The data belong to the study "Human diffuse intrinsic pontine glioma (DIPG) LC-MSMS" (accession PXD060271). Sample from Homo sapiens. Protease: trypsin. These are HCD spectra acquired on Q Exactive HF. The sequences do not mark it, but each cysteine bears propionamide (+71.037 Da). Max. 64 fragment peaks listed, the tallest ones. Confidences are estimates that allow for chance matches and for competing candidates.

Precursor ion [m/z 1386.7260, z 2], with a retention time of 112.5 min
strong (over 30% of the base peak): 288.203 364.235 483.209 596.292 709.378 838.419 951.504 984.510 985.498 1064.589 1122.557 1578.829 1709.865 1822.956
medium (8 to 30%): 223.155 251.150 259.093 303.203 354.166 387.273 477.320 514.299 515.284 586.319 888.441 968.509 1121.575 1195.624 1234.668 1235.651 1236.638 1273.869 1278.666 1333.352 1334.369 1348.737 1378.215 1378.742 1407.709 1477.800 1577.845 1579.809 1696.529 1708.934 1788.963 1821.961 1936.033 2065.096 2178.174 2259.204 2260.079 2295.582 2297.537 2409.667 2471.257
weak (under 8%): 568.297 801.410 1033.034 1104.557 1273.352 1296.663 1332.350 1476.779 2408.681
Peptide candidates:
1) [Gln->pyro-Glu]-QIEELLELLMTEILHPSSQAPNGVK - very high
Elemental formula: C123H202N30O40S; Precursor error: -1.5 ppm; Explained intensity: 48%; Bonds covered: 14 of 24; Protein: Ribosomal RNA processing protein 1 homolog A (RRP1, P56182); Residues: 142-166; Protein's organism: Homo sapiens
Ions assigned: int LH-CO (223.16); int LH (251.15); int EE (259.09); y3 (303.20); b3 (354.17); int ILH (364.24); b4 (483.21); y5 (514.30); a5 (568.30); b5 (596.29); b6 (709.38); b7 (838.42); b8 (951.50); y10 (984.51); b9 (1064.59); y11-NH3 (1104.56); y11 (1121.58); b10 (1195.62); y12 (1234.67); b11-H2O (1278.67); b11 (1296.66); precursor-NH3++ (1378.22); b12-H2O (1407.71); y14 (1476.78); y15 (1577.85); b15 (1788.96); y17 (1821.96)